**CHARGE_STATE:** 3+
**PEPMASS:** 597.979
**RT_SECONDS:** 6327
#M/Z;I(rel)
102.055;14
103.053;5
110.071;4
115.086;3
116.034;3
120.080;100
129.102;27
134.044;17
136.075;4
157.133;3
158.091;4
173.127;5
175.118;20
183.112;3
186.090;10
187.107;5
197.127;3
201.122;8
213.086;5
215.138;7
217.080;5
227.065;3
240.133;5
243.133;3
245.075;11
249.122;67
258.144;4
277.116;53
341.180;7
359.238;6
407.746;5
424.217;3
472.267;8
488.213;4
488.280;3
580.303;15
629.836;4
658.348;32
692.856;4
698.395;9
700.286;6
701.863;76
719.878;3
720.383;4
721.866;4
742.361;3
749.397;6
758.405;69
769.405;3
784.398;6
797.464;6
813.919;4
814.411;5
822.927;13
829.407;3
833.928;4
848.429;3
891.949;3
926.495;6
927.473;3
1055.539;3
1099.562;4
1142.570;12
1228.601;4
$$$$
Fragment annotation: 120.080: F immonium, 701.863: y13(2+), 758.405: y14(2+), 249.122: a2, 277.116: b2, 658.348: y12(2+), 175.118: y1, 580.303: y10(2+), 102.055: E immonium, 822.927: y15(2+), 1142.570: y10-17, 698.395: y6-17, 472.267: y8(2+), 201.122: internal IS, 215.138: internal EI-28, 797.464: y7-17, 749.397: y14-18(2+), 359.238: y3, 926.495: y8-17, 240.133: internal ISG-18, 187.107: internal VS, 407.746: y7(2+), 814.411: y15-17(2+), 173.127: internal IS-28, 217.080: internal SE, 158.091: y1-17, 629.836: y11(2+), 258.144: internal ISG, 692.856: y13-18(2+), 813.919: y15-18(2+), 243.133: internal EI, 1055.539: y9-17, 183.112: internal IS-18, 488.280: y4
Top hit: FEISGVSEEVAREALR (confident, 99%)
Share of listed intensity explained: 78% | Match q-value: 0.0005 | Species: Bacillus subtilis

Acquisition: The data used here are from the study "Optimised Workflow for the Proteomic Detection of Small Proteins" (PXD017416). organism=Bacillus subtilis subsp. subtilis str. 168. The digestion used trypsin. The fragmentation method was HCD.